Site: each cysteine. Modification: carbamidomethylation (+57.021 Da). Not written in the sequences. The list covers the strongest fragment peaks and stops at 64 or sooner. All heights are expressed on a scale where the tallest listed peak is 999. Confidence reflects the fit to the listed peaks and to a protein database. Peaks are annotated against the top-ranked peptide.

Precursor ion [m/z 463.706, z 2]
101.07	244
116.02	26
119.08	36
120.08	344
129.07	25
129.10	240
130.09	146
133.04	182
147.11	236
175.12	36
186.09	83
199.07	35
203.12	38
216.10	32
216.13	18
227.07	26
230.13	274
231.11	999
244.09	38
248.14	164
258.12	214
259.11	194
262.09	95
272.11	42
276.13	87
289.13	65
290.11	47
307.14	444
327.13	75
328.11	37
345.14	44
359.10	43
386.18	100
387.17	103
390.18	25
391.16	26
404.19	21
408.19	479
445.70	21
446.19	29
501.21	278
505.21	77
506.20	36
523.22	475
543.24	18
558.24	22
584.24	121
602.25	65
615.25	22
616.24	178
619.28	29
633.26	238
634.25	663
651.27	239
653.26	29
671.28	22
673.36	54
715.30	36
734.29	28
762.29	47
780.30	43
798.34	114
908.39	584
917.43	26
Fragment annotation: y1 at 147.11, y2 at 307.14, y3 at 408.19, y4 at 523.22, y5 at 651.27, y6 at 798.34, b2 at 276.13, b3 at 404.19, b6 at 780.30, y1-H2O at 129.10, y1-NH3 at 130.09, y2-H2O at 289.13, y2-NH3 at 290.11, y3-H2O at 390.18, y3-NH3 at 391.16, y4-NH3 at 506.20, y5-H2O at 633.26, y5-NH3 at 634.25, b2-H2O at 258.12, b2-NH3 at 259.11, b3-H2O at 386.18, b3-NH3 at 387.17, b4-H2O at 501.21, b5-H2O at 602.25, b6-H2O at 762.29, a1 at 101.07, a2 at 248.14, internal QD-CO at 216.10, internal QD at 244.09, internal TC at 262.09, internal QDT-H2O at 327.13, internal QDT at 345.14, immonium F at 120.08, immonium C(cam) at 133.04
Interpretation: QFQDTCK
P(correct): 99%
Modifications: only the fixed ones
Elemental formula: C38H59N11O14S
Explained intensity: 66%
Cleavages seen: 6 of 6
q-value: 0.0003
Observed mass: 925.397 Da

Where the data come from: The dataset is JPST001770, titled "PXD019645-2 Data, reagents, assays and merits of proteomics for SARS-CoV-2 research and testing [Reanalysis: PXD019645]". The protease used was trypsin. Measured on Orbitrap Fusion Lumos.